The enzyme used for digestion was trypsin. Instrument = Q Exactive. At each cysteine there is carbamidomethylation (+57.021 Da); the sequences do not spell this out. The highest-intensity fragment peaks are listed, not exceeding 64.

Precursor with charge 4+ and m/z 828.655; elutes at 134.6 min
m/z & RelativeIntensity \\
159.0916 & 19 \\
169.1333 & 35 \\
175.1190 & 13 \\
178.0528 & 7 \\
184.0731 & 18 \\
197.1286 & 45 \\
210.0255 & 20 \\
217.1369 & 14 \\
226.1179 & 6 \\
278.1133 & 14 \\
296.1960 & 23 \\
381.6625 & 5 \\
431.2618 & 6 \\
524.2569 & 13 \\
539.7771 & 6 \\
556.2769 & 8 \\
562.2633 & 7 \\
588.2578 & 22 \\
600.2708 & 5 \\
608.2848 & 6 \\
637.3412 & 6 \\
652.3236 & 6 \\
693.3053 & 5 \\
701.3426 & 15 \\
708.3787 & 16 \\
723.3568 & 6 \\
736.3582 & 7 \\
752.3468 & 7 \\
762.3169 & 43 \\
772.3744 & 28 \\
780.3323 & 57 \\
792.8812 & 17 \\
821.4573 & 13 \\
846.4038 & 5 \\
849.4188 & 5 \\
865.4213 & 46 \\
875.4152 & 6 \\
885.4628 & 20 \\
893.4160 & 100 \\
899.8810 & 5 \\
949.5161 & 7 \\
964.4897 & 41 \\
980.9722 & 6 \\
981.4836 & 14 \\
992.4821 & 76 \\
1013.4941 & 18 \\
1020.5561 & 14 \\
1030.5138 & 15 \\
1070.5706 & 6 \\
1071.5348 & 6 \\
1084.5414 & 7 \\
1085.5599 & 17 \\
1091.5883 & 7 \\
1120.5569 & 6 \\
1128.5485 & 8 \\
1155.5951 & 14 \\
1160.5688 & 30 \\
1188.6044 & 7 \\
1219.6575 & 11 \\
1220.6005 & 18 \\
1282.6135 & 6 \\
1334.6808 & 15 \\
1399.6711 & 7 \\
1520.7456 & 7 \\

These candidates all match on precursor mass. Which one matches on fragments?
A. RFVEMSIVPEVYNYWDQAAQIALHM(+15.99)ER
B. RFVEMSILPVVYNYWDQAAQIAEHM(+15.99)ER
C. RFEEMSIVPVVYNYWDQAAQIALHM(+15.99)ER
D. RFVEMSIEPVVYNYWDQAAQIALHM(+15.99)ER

C, i.e. RFEEMSIVPVVYNYWDQAAQIALHM(+15.99)ER.

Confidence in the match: secure
Interpreted peaks: 175.12 = y1, 588.26 = y4, 701.34 = y5, 772.37 = y6, 885.46 = y7, 1084.54 = y9, 1155.60 = y10, 792.88 = y13++, 1160.57 = y19++, 562.26 = b4, 693.31 = b5, 780.33 = b6, 893.42 = b7, 992.48 = b8, 1188.60 = b10, 524.26 = y4-CH4SO, 637.34 = y5-CH4SO, 708.38 = y6-CH4SO, 821.46 = y7-CH4SO, 949.52 = y8-CH4SO, 1020.56 = y9-CH4SO, 1219.66 = y11-CH4SO, 1334.68 = y12-CH4SO, 865.42 = y14-H2O++, 762.32 = b6-H2O, 381.66 = b6-H2O++, 875.42 = b7-H2O, 1071.53 = b9-H2O, 964.49 = a8, 169.13 = internal-VP-CO, 197.13 = internal-VP, 278.11 = internal-YN, 296.20 = internal-VPV, 159.09 = imm(W)